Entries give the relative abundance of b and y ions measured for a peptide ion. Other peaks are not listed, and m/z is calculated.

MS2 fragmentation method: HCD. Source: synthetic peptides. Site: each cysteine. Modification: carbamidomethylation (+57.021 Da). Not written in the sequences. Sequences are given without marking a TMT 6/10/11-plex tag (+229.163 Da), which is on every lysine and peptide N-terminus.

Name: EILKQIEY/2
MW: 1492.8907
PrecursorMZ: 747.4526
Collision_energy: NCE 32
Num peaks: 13
359.213 21 b1
471.823 18 b4^2
472.297 17 b2
535.852 59 b5^2
585.381 13 b3
592.394 60 b6^2
656.916 100 b7^2
909.524 15 y5
942.639 5 b4
1022.608 16 y6
1070.697 4 b5
1135.692 16 y7
1183.781 1 b6

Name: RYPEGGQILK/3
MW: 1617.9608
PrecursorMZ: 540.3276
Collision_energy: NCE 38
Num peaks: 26
193.639 9 b1^2
245.184 3 y2^2
275.171 4 b2^2
323.697 2 b3^2
376.276 72 y1
386.271 9 b1
388.219 19 b4^2
416.729 5 b5^2
445.240 11 b6^2
489.360 100 y2
509.269 64 b7^2
535.824 4 y8^2
549.335 3 b2
565.811 21 b8^2
602.444 32 y3
617.356 1 y9^2
622.353 9 b9^2
775.430 4 b4
787.524 3 y5
832.451 2 b5
844.545 8 y6
889.473 5 b6
1017.531 11 b7
1070.641 3 y8
1130.616 3 b8
1243.700 2 b9

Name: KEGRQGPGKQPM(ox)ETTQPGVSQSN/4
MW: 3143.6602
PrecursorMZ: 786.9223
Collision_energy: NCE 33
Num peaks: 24
133.061 13 y1
220.093 26 y2
348.151 5 y3
358.739 1 b2^2
435.183 7 y4
542.673 1 b9^3
557.840 1 b6^2
585.359 4 b10^3
666.722 1 b12^3
688.326 19 y7
709.736 5 b13^3
716.471 2 b2
743.419 6 b14^3
777.102 14 b15^3
819.788 100 b16^3
852.139 2 b17^3
871.146 52 b18^3
877.536 3 b10^2
904.169 42 b19^3
933.179 14 b20^3
975.865 6 b21^3
1004.876 1 b22^3
1165.149 1 b15^2
1229.178 4 b16^2

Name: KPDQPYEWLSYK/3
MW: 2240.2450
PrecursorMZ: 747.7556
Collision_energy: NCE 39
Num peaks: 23
294.218 8 b1^2
376.276 24 y1
400.258 100 b3^2
464.287 30 b4^2
512.813 13 b5^2
539.339 18 y2
587.428 20 b1
594.345 20 b6^2
626.371 52 y3
658.866 46 b7^2
739.455 23 y4
751.906 10 b8^2
799.508 14 b3
808.448 3 b9^2
851.964 1 b10^2
925.534 14 y5
927.566 8 b4
1054.577 7 y6
1217.640 2 y7
1314.693 3 y8
1316.725 4 b7
1442.752 2 y9
1654.831 1 y11

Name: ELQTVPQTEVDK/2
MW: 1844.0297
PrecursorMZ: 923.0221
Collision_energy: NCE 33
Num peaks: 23
359.213 37 b1
376.276 89 y1
472.297 27 b2
491.303 17 y2
523.290 4 y7^2
590.371 14 y3
600.355 36 b3
701.403 65 b4
719.414 8 y4
800.472 92 b5
820.461 10 y5
897.524 1 b6
948.520 3 y6
1025.583 3 b7
1045.573 100 y7
1126.631 2 b8
1144.641 7 y8
1245.689 7 y9
1255.673 2 b9
1354.742 1 b10
1373.747 3 y10
1469.769 5 b11
1486.831 2 y11

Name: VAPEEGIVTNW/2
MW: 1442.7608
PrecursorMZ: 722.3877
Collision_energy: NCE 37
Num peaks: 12
205.097 9 y1
319.140 6 y2
329.239 17 b1
400.276 31 b2
420.188 2 y3
626.371 20 b4
755.414 15 b5
812.435 100 b6
925.519 47 b7
1024.588 11 b8
1125.635 2 b9
1239.678 3 b10

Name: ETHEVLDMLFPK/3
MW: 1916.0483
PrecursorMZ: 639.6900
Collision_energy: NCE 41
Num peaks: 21
237.168 10 y2^2
299.163 36 b3^2
359.213 6 b1
363.685 100 b4^2
376.276 35 y1
413.219 43 b5^2
460.260 12 b2
469.761 8 b6^2
473.328 85 y2
527.274 76 b7^2
592.795 1 b8^2
597.319 24 b3
620.397 17 y3
726.362 19 b4
733.481 3 y4
825.430 6 b5
864.521 2 y5
938.514 2 b6
979.548 2 y6
1053.541 8 b7
1184.582 1 b8

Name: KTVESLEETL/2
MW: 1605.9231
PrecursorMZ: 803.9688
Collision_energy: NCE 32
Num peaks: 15
132.102 6 y1
233.150 14 y2
362.192 1 y3
502.313 45 b5^2
558.855 36 b6^2
587.428 6 b1
623.376 100 b7^2
687.898 97 b8^2
738.422 33 b9^2
787.544 4 b3
916.587 7 b4
1003.619 8 b5
1116.703 6 b6
1245.745 7 b7
1374.788 3 b8

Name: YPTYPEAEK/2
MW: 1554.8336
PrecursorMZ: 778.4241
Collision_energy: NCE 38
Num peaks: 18
376.276 36 y1
393.234 100 b1
401.729 8 y5^2
483.261 3 y6^2
490.286 5 b2
505.318 15 y2
576.355 27 y3
582.311 3 y8^2
591.334 16 b3
705.398 7 y4
754.397 16 b4
802.451 81 y5
965.514 12 y6
980.493 3 b6
1051.530 1 b7
1066.562 6 y7
1163.615 43 y8
1180.572 3 b8

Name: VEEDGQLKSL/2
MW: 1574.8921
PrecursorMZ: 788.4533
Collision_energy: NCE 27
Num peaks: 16
329.239 36 b1
458.281 27 b2
576.392 19 y3
587.324 14 b3
679.390 89 b8^2
689.476 15 y4
702.351 100 b4
722.906 52 b9^2
759.372 3 b5
817.534 3 y5
874.556 90 y6
887.431 11 b6
989.583 14 y7
1000.515 10 b7
1118.625 17 y8
1247.668 21 y9

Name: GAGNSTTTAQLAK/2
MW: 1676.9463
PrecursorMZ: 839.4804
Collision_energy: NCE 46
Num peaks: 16
287.192 87 b1
358.229 54 b2
376.276 100 y1
415.250 45 b3
447.313 64 y2
529.293 89 b4
560.397 33 y3
616.325 54 b5
688.456 13 y4
717.373 40 b6
759.493 13 y5
818.421 33 b7
860.540 9 y6
919.468 32 b8
990.505 29 b9
1118.564 29 b10